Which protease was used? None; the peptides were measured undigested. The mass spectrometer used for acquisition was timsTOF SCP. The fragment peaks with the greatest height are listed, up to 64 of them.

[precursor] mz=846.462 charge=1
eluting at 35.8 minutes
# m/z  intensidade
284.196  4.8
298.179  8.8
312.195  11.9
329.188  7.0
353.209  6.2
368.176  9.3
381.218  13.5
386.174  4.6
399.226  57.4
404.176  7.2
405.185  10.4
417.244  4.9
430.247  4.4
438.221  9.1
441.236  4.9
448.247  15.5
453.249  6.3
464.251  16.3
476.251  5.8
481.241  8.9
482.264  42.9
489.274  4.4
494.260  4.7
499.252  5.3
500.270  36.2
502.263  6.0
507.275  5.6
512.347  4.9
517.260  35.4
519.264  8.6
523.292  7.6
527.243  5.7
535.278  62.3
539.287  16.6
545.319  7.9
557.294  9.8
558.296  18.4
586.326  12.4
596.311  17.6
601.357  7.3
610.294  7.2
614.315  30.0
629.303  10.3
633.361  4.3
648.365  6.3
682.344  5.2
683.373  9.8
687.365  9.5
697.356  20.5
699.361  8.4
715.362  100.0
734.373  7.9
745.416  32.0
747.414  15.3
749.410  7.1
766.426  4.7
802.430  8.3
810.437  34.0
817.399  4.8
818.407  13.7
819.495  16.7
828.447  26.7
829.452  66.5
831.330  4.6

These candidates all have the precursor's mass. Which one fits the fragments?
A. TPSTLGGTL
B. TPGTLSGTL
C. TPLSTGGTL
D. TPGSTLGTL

Answer: C
Number of matched b and y ions: 6 for A, 5 for B, 10 for C and 5 for D.

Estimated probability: 0.99
Identified fragments: a3 284.196; int PLS 298.179; b3 312.195; y4-H2O 329.188; b4-H2O 381.218; b4 399.226; y5-H2O 430.247; y5 448.247; b5-H2O 482.264; b5 500.270; y6-H2O 517.260; y6 535.278; b6-H2O 539.287; b6 557.294; a7 586.326; b7-H2O 596.311; b7 614.315; y7 648.365; a8 687.365; b8-H2O 697.356; b8 715.362; y8 745.416; precursor-H2O 828.447; precursor-NH3 829.452